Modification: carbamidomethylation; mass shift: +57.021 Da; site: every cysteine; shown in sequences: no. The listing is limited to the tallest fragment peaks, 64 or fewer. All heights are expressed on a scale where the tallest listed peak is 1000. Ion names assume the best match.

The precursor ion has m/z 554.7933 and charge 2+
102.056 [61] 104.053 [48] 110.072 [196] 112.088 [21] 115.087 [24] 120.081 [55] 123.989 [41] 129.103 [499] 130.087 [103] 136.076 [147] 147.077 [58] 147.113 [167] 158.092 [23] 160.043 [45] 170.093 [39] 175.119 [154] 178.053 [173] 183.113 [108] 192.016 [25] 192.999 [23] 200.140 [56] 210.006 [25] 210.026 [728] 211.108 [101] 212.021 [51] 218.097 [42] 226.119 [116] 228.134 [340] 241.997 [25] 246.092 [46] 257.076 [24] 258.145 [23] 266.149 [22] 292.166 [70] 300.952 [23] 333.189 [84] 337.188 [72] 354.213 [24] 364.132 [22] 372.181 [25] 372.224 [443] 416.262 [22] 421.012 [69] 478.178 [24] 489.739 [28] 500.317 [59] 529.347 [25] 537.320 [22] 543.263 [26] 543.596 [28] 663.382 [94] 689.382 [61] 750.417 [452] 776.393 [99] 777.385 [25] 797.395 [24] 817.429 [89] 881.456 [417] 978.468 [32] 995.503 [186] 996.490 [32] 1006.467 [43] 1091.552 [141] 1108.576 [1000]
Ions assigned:
147.11	y1 +K
372.22	y3 +PQ
500.32	y4 +K
663.38	y5 +Y
750.42	y6 +S
881.46	y7 +M
995.50	y8 +N
228.13	b2 +LN
129.10	y1-H2O
130.09	y1-NH3
258.15	y2-NH3
354.21	y3-H2O
978.47	y8-NH3
489.74	y8-NH3++
211.11	b2-NH3
200.14	a2
1108.58	p
104.05	immonium M
136.08	immonium Y
Peptide matches: {"LNMSYKPQK": "99%"}
Formula: C49H81N13O14S; Calculated mass: 1107.5747 Da; Precursor error: -2.4 ppm; Intensity explained: 57%; Cleavages seen: 7 of 8; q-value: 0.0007; Taxon: Acanthamoeba castellanii; Order taken from the database: P7-Q8

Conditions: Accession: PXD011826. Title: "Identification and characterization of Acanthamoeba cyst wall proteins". Sample species: Acanthamoeba castellanii str. Neff. Proteins were digested with trypsin.